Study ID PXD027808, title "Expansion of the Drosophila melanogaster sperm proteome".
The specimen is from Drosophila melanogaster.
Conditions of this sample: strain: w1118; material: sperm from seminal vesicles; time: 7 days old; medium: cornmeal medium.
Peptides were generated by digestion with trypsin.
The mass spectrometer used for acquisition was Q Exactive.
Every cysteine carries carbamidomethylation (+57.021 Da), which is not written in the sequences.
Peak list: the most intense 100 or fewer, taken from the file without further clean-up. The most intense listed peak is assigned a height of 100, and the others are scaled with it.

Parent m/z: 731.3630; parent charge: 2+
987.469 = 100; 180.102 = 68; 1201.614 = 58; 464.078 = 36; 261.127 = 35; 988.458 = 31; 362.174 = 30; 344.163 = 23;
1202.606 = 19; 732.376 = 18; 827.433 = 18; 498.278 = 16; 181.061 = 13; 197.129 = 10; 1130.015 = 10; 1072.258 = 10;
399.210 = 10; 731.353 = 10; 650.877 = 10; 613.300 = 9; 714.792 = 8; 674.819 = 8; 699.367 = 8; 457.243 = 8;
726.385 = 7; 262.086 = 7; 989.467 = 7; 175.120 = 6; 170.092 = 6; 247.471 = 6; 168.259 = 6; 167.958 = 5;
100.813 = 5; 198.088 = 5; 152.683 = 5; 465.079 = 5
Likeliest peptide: IM(ox)TICTIDVHSR (very high)
Intensity explained: 55%; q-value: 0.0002; Stretches of unproven order: H10-S11
Assignments:
175.120 y1
197.129 b2-CH4SO
261.127 b2
262.086 int(CT)
344.163 b3-H2O
362.174 b3
399.210 y3
457.243 b4-H2O
498.278 y4
613.300 y5
674.819 y11^2
699.367 precursor-CH4SO^2
726.385 y6
827.433 y7
987.469 y8
1201.614 y10